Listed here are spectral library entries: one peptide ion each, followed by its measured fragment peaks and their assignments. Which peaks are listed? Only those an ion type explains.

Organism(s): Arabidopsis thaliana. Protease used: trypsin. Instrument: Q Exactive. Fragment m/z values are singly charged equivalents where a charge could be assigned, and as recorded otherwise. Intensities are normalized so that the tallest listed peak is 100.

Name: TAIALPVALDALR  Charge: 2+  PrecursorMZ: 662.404
(854.505 100.0) <y(8)>
(357.211 18.4) <b(4)>
(1038.629 13.8) <y(10)>
(286.174 13.5) <b(3)>
(339.201 6.8) <b(4)-H2O>
(173.091 6.4) <b(2)>
(268.164 6.0) <b(3)-H2O>
(967.590 4.5) <y(9)>
(658.383 2.8) <y(6)>
(185.128 1.9) <internal AI>
(359.238 1.8) <y(3)>
(427.755 1.4) <y(8)^2+>
(381.248 1.3) <internal ALPV>
(370.220 1.3) <y(7)-H2O^2+>
P(correct): 99%

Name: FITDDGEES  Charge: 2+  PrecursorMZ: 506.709
(233.163 100.0) <a(2)>
(217.081 89.0) <y(2)-H2O>
(120.080 56.3) <immonium F>
(261.158 35.2) <b(2)>
(518.169 27.6) <y(5)-H2O>
(187.070 20.0) <internal GE>
(302.096 18.7) <internal DGE>
(187.143 18.4) <internal IT-CO>
(332.107 17.4) <internal TDD>
(241.080 17.0) <internal EE-H2O>
(389.128 12.0) <internal TDDG>
(215.138 9.5) <internal IT>
(235.091 9.5) <y(2)>
(362.206 7.9) <b(3)>
(417.123 7.3) <internal DDGE>
(259.091 6.9) <internal EE>
(316.112 6.8) <internal GEE>
(760.310 6.7) <b(7)-H2O>
(288.081 6.6) <internal DDG>
(631.266 6.2) <b(6)-H2O>
(592.258 5.4) <b(5)>
(477.233 4.0) <b(4)>
(298.102 3.8) <internal GEE-H2O>
(649.277 3.5) <b(6)>
(778.323 3.5) <b(7)>
(197.127 3.3) <internal IT-H2O>
(445.190 3.1) <internal ITDD>
(173.055 2.7) <internal DG>
(621.286 2.4) <a(6)>
(231.060 2.3) <internal DD>
(734.243 2.3) <y(7)-H2O>
P(correct): 99%